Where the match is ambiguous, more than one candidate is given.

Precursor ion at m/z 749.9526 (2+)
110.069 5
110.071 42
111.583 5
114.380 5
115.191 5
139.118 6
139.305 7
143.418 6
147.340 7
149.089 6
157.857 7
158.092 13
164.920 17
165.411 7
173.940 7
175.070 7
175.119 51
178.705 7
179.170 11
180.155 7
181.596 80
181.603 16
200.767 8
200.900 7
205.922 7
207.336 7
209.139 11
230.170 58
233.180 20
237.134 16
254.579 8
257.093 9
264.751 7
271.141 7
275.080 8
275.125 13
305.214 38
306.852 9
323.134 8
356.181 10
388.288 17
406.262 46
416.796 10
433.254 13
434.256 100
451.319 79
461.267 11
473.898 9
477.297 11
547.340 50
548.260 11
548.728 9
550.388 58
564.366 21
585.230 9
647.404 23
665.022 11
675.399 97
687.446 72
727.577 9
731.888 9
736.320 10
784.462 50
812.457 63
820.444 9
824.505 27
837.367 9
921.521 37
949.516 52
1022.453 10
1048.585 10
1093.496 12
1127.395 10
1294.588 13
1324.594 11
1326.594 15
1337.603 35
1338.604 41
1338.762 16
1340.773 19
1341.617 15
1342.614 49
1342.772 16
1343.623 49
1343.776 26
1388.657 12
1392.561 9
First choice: [+304.2071]-ELQHHVK[+304.2071]
Match probability: 99%
PTMs: a TMTpro tag on the N-terminus and a TMTpro tag on K7
Molecular formula: C55[13C]14H113N15[15N]4O17
Monoisotopic mass: 1497.8913 Da
Explained intensity: 45%
Bonds covered: 6 of 6
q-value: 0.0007
From protein: Acyl-coenzyme A synthetase ACSM1, mitochondrial (Acsm1, Q91VA0)
Residues: 528-534
Organism: Mus musculus
Fragment annotation: y1 451.319, y2 550.388, y3 687.446, y4 824.505, b1 434.256, b2 547.340, b3 675.399, b4 812.457, b5 949.516, b6 1048.585, a1 406.262, a3 647.404, a4 784.462, a5 921.521, imm. H 110.071, intact tag 305.214

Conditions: Sample organism: Mus musculus. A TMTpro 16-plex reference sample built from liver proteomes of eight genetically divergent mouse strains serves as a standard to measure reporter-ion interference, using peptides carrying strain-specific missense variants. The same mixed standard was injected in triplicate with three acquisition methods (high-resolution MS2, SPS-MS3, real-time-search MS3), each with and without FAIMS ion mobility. Mouse liver proteins digested with trypsin, peptides labelled with TMTpro 16-plex, pooled 1:1 across channels, C18 SPE; Orbitrap Eclipse LC-MS with hrMS2, SPS-MS3 or RTS-MS3 acquisition, with or without FAIMS. Experimental condition: material: liver; mixed channels: liver from 8 mouse strains (129S1/SvImJ, A/J, C57BL/6J, CAST/EiJ, NOD/ShiLtJ, NZO/HlLtJ, PWK/PhJ, WSB/EiJ). Digestion enzyme: trypsin. Note that the data were acquired on Orbitrap Eclipse with HCD fragmentation.